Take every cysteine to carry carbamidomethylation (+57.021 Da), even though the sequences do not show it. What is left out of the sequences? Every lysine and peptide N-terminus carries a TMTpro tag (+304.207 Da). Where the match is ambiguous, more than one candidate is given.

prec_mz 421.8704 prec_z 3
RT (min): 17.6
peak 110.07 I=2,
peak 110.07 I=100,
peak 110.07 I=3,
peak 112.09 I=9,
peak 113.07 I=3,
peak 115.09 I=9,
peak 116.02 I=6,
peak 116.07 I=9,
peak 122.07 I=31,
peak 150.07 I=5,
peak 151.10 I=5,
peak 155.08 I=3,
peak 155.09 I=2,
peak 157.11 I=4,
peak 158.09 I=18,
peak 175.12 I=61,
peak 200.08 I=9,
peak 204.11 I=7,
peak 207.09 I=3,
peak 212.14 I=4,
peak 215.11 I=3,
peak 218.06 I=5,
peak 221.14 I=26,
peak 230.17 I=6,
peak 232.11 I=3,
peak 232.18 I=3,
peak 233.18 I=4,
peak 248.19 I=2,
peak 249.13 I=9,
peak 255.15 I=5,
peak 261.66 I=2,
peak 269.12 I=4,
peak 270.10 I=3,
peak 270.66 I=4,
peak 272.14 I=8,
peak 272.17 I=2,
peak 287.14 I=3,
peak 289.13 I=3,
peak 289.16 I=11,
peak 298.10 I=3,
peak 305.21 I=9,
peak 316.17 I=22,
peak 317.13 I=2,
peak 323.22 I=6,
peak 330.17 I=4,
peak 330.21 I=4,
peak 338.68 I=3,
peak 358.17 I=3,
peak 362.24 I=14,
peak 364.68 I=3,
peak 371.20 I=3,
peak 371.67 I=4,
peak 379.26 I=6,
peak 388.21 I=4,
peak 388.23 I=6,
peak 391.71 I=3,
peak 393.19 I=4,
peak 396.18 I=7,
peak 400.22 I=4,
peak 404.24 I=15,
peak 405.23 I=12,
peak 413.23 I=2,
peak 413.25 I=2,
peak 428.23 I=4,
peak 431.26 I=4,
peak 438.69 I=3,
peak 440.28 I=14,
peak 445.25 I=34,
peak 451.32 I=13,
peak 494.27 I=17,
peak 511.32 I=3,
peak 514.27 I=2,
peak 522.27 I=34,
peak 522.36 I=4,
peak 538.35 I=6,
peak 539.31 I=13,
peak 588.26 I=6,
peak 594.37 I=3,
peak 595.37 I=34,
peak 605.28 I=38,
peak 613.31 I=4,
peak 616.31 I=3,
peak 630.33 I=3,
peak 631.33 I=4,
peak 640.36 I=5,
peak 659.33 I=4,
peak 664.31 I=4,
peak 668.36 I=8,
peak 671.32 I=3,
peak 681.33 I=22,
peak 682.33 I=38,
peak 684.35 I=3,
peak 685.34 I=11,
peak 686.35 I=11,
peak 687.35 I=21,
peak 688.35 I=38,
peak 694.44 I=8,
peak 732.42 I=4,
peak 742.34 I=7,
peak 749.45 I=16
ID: GCHCGVGGR - confident
PTMs: only the fixed ones
Formula: C43[13C]7H83N17[15N]2O15S2
Monoisotopic mass: 1262.5933 Da
Backbone bonds with an ion: 7 of 8
Neutral mass: 1262.589 Da
Peptide ends: one end was not made by the enzyme
Order not shown by the fragments: none
Ion assignments: 175.12 y1; 289.16 y3; 388.23 y4; 445.25 y5; 605.28 y6; 742.34 y7; 371.67 y7^2; 362.24 b1; 522.27 b2; 659.33 b3; 330.17 b3^2; 438.69 b5^2; 157.11 y1-H2O; 158.09 y1-NH3; 215.11 y2-NH3; 272.14 y3-NH3; 371.20 y4-NH3; 428.23 y5-NH3; 588.26 y6-NH3; 494.27 a2; 631.33 a3; 317.13 int CGV; 110.07 imm. H; 112.09 imm. R-NH3; 305.21 intact tag

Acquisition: The sample comes from Homo sapiens. Cleaved with trypsin. Instrument: Orbitrap Exploris 480 (fragmentation by HCD).